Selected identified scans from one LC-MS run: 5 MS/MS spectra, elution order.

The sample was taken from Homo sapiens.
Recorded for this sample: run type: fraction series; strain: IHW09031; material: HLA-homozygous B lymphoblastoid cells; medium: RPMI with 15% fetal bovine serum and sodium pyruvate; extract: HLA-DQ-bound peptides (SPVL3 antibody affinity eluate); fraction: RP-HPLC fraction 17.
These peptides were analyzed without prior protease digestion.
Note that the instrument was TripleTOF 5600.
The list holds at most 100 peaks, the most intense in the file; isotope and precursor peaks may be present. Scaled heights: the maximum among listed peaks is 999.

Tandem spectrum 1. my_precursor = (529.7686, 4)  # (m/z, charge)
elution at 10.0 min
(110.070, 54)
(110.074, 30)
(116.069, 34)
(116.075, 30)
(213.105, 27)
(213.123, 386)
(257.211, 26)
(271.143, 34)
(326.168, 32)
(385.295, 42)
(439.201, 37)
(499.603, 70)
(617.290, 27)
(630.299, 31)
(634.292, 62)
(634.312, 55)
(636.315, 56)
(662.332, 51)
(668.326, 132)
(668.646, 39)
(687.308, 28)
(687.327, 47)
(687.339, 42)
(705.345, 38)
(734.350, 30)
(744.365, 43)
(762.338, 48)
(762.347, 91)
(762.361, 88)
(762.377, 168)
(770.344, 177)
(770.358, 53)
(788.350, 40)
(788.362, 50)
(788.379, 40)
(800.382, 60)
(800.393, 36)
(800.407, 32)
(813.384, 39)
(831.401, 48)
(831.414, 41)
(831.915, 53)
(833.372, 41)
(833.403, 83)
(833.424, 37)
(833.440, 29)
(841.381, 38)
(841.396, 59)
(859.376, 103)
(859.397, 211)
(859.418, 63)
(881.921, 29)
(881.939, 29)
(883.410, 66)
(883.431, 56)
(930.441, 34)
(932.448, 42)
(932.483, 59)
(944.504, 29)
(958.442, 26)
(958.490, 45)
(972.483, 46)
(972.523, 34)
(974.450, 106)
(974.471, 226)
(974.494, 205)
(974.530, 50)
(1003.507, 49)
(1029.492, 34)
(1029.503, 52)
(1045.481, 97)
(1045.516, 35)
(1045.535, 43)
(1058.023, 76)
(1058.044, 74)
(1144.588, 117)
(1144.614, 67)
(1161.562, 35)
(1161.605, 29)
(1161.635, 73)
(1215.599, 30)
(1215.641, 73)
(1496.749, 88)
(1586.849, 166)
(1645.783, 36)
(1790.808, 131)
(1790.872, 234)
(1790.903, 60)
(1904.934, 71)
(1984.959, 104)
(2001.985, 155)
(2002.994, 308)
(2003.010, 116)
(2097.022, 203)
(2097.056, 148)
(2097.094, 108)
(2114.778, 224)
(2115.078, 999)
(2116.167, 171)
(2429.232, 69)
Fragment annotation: 213.12 y2, 2002.99 y19, 974.47 y8, 668.33 y19³⁺, 1144.59 y10, 1984.96 y19-H2O, 762.36 int(PENRHQ), 1215.64 y11, 859.42 y7-H2O, 883.43 b9-H2O, 634.31 int(PENRH), 110.07 immonium H, 831.92 y16²⁺, 972.48 b10, 687.34 y13²⁺, 439.20 y7²⁺, 1645.78 y16-NH3, 800.39 b8, 1045.52 y9, 116.07 y1, 617.29 y5-NH3
Peptide: LPSRDSSGTAVAPENRHQPP [very high]
Precursor mass error: -0.2 ppm | Matched intensity: 23% | Protein match: NEDD4-like E3 ubiquitin-protein ligase WWP2 (WWP2, O00308) | Location: 163-182

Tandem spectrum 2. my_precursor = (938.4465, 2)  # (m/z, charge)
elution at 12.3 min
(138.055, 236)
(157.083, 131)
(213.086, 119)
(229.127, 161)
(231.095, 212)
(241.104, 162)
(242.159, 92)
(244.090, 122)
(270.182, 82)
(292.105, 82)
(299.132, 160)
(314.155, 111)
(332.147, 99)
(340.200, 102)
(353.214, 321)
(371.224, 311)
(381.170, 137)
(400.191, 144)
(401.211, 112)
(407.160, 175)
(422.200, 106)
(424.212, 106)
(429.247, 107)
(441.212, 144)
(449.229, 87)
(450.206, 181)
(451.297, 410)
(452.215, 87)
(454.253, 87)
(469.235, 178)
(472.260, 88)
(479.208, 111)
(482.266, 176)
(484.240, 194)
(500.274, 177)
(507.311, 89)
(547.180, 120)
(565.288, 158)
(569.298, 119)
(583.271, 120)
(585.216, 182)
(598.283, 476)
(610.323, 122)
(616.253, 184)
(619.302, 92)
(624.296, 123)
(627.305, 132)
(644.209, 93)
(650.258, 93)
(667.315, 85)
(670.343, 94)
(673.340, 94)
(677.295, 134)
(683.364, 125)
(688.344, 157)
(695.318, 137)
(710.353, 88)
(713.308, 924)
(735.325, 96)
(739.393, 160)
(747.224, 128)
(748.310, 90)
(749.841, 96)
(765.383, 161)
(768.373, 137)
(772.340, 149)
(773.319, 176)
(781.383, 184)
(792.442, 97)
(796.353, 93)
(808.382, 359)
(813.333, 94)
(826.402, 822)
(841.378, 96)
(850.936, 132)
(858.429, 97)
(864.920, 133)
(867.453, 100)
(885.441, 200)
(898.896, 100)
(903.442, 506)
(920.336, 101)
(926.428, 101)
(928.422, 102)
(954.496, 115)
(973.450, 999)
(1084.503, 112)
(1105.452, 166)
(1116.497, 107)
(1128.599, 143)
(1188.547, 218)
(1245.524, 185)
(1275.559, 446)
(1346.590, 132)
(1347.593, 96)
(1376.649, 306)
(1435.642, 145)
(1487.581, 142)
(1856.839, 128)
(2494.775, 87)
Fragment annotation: 973.45 y8, 713.31 int(PKNEED), 903.44 b9, 598.28 int(PKNEE), 1275.56 y11, 808.38 b15²⁺, 353.21 b4-H2O, 371.22 b4, 1376.65 y12, 1188.55 y10, 885.44 b9-H2O, 616.25 y5-H2O, 469.24 int(PKNE), 500.27 b5, 482.27 b5-H2O, 688.34 b7, 1128.60 b11, 864.92 b16²⁺, 401.21 int(GLTE), 1084.50 y9-NH3, 340.20 int(PKN), 332.15 int(TET), 670.34 b7-H2O, 748.31 y6, 270.18 b3
Peptide: VGLTETSSQPKNEEDIE [very high]
Precursor mass error: +2.1 ppm | Matched intensity: 40% | Protein match: B-lymphocyte antigen CD20 (MS4A1, P11836) | Location: 247-263

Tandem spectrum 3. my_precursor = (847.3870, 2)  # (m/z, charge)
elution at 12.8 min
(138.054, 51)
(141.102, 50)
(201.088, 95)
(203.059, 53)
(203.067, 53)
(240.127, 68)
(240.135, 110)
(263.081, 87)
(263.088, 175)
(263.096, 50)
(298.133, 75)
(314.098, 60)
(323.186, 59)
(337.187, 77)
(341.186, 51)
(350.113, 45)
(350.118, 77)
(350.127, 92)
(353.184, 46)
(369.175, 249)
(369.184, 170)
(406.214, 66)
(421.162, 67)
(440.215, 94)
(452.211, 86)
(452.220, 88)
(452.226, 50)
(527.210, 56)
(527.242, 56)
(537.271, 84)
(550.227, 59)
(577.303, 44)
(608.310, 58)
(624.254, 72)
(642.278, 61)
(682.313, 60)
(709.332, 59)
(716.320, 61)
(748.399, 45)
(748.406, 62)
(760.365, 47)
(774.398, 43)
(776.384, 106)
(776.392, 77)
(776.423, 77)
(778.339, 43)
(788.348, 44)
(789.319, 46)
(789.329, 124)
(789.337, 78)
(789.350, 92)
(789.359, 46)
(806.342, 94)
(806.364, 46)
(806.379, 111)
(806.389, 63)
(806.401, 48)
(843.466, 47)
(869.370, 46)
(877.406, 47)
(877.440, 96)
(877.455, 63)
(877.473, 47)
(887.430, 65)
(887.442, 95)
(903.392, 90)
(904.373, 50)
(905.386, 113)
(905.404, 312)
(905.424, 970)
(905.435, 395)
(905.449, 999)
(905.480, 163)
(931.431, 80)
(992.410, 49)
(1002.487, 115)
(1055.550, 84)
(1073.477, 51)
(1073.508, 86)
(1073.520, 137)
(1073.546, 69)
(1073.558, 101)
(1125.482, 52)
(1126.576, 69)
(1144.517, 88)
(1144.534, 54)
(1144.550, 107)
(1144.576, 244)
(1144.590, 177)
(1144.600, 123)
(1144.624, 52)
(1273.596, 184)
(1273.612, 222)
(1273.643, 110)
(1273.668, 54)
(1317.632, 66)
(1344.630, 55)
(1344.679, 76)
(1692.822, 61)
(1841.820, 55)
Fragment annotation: 905.44 b10, 1144.58 b13, 1273.61 b14, 263.09 y2, 1073.52 b12, 789.33 y8, 1002.49 b11, 877.44 a10, 776.39 b9, 350.12 y3, 1126.58 b13-H2O, 421.16 y4, 887.43 b10-H2O, 608.31 b7, 1344.63 b15, 1125.48 y12-H2O, 748.40 a9
Peptide: VPGPAEGPAEPAAEASDE [very high]
Precursor mass error: +6.8 ppm | Matched intensity: 20% | Protein match: Transmembrane protein 132A (TMEM132A, Q24JP5) | Location: 514-531

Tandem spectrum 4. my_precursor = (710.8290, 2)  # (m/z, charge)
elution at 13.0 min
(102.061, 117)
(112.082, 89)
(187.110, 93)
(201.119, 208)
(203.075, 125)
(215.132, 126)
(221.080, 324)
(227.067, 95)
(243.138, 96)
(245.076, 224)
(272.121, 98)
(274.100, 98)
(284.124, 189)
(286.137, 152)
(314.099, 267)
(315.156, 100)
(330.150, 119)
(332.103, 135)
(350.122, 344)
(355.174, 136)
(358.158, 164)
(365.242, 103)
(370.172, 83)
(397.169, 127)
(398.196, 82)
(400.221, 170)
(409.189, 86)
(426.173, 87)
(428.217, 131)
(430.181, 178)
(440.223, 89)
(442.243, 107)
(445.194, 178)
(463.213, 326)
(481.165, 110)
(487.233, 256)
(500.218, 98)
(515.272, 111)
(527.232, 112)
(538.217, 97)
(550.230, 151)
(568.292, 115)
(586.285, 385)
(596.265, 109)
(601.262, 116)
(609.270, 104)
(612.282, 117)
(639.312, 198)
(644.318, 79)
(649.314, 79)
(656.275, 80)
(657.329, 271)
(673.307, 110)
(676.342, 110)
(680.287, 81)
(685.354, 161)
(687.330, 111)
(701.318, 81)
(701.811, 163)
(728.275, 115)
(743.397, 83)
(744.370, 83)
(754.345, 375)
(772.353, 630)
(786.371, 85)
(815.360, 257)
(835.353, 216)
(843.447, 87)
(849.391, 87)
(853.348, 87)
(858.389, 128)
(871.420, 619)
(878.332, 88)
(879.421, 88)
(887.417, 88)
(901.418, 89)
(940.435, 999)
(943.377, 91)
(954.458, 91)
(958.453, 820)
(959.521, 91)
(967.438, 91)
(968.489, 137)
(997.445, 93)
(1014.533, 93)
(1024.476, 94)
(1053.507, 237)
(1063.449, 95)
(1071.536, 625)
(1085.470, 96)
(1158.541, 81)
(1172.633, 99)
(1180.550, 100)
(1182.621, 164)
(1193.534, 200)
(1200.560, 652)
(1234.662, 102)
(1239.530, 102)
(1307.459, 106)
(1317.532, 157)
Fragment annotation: 940.44 b10-H2O, 958.45 b10, 1200.56 b12, 772.35 b8, 1071.54 b11, 871.42 b9, 586.29 b6, 754.35 b8-H2O, 350.12 y3, 463.21 y4, 221.08 y2, 657.33 b7, 487.23 b5, 1053.51 b11-H2O, 245.08 int(ED), 835.35 y8, 639.31 b7-H2O, 445.19 y4-H2O, 430.18 b4, 400.22 int(KDGV), 358.16 int(IED), 701.81 precursor-H2O²⁺, 286.14 int(VAD), 550.23 y5, 332.10 y3-H2O, 203.08 y2-H2O, 568.29 b6-H2O, 609.27 y12-NH3²⁺, 315.16 b3, 272.12 int(DGV), 243.14 int(IE), 227.07 int(ED-H2O), 187.11 int(VS), 649.31 y6
Peptide: ADKDGVADVSIEDS [very high]
Precursor mass error: +4.9 ppm | Matched intensity: 57% | Protein match: Superoxide dismutase [Cu-Zn] (SOD1, P00441) | Location: 90-103

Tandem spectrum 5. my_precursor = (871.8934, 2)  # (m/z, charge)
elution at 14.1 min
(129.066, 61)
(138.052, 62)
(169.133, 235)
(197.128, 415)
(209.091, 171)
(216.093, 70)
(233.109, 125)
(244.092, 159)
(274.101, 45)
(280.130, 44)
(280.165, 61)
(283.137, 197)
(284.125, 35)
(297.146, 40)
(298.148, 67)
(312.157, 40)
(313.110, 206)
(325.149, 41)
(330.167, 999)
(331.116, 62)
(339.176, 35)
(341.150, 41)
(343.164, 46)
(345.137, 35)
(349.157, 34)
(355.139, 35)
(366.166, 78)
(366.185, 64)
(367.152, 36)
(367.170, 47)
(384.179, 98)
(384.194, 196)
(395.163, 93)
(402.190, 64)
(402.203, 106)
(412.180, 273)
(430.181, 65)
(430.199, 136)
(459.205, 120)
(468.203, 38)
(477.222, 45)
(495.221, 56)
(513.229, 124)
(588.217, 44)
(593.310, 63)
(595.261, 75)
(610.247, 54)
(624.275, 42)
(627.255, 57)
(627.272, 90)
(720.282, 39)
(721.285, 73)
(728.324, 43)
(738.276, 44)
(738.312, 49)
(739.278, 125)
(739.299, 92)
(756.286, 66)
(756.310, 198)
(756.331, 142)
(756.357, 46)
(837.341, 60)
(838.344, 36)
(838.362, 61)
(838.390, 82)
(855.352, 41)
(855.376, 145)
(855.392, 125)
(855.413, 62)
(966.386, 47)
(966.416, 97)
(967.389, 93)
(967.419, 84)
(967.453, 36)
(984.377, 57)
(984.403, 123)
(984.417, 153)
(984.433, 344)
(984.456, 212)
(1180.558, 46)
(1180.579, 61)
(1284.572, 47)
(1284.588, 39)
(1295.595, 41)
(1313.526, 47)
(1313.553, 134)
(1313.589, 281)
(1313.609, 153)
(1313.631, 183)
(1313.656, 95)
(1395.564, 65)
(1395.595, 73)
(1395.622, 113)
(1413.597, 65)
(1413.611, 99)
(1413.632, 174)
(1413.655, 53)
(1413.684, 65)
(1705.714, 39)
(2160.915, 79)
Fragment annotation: 330.17 y3, 1313.59 y12, 412.18 b5-H2O, 313.11 b4-H2O, 283.14 int(PAN), 384.19 int(PANT), 244.09 b3, 430.20 b5, 233.11 y2, 513.23 int(PANTE), 459.21 y4, 1395.62 y13-NH3, 402.20 a5, 1413.61 b14, 627.27 int(PANTEN), 1395.60 b14-H2O, 216.09 a3, 129.07 b2, 1284.57 b13, 343.16 int(NEV), 274.10 int(ADS), 325.15 int(NEV-H2O), 1295.60 y12-H2O, 312.16 y3-H2O, 345.14 int(NTE)
Peptide: GADSVPANTENEVEPVD [high]
Precursor mass error: +4.6 ppm | Matched intensity: 37% | Protein match: Amyloid-beta precursor protein (APP, P05067) | Location: 625-641